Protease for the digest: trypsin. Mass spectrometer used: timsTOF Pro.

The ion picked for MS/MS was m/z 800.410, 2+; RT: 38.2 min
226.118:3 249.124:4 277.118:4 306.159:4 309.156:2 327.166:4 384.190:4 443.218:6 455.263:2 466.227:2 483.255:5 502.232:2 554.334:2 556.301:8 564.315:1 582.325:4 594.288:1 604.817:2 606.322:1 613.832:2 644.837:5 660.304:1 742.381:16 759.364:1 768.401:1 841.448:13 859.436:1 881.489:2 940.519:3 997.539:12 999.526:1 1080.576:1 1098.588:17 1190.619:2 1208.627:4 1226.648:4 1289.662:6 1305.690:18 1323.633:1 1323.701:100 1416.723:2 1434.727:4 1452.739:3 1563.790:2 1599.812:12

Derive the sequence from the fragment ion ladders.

Precursor m/z 800.410 at 2+ works out to 1598.805 Da neutral mass.

y series, reading in from the C-terminus, initial value water plus a proton (19.018):
y2 306.159: +287.141 = a gap, perhaps M + R, or T + W
y3 443.218: +137.059 = H
y4 556.301: +113.083 = L/I
y5 742.381: +186.080 = W
y6 841.448: +99.067 = V
y7 940.519: +99.071 = V
y8 997.539: +57.020 = G
y9 1098.588: +101.049 = T
y10 1226.648: +128.060 = Q
y11 1323.701: +97.053 = P
y12 1452.739: +129.038 = E
Whole peptide (MH+) minus the last y ion: 147.07 = F

b series, read from the N-terminus, starting from a proton (1.007):
b2 277.118: +276.111 = a gap, perhaps E + F
b4 502.232: +225.114 = a gap, perhaps P + Q
b6 660.304: +158.072 = a gap, perhaps A + S, or G + T
b7 759.364: +99.060 = V

What the steps support is FEPQTGVVWLH(287.141 Da); they leave the rest open. I and L are not distinguished.

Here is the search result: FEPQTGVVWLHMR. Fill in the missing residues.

MR weighs 287.142, for the gap of 287.141.
Its calculated mass is 1598.803 Da, and the precursor gives 1598.805.

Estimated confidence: 99%
Fragment matches: 226.118 internal PQ, 249.124 a2, 277.118 b2, 306.159 y2, 309.156 internal PQT-H2O, 327.166 internal PQT, 384.190 internal PQTG, 443.218 y3, 483.255 internal PQTGV, 502.232 b4, 556.301 y4, 582.325 internal PQTGVV, 604.817 y10-H2O++, 613.832 y10++, 660.304 b6, 742.381 y5, 759.364 b7, 841.448 y6, 940.519 y7, 997.539 y8, 1080.576 y9-H2O, 1098.588 y9, 1208.627 y10-H2O, 1226.648 y10, 1305.690 y11-H2O, 1323.701 y11, 1434.727 y12-H2O, 1452.739 y12, 1599.812 precursor